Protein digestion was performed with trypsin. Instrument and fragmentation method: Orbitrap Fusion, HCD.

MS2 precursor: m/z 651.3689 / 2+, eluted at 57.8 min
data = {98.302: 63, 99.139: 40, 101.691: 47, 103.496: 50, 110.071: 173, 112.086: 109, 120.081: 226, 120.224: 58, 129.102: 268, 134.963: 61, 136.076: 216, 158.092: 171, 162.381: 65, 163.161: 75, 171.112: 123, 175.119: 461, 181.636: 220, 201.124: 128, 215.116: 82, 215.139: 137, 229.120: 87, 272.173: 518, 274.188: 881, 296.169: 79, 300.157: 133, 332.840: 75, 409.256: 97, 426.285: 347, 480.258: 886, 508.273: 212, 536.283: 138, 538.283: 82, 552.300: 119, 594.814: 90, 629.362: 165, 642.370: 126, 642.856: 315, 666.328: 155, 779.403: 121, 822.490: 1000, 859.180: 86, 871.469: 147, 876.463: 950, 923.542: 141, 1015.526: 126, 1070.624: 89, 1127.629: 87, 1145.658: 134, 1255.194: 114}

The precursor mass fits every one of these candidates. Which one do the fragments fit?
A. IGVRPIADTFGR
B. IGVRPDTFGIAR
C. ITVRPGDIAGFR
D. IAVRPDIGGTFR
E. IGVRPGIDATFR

(A)
The b and y ion matches total 10 for A, 6 for B, 4 for C, 4 for D and 6 for E.

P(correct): 0.99
Fragment assignments:
ion	m/z
imm(R-17)	112.09
imm(F)	120.08
y1-17	158.09
b2	171.11
y1	175.12
y2-17	215.12
int(IAD)	300.16
b4-17	409.26
b4	426.29
y4	480.26
y9-17^2	508.27
parent-18^2	642.37
parent-17^2	642.86
y6	666.33
y7	779.40
b8	822.49
y8	876.46
b9	923.54
y9-17	1015.53
b10	1070.62
b11	1127.63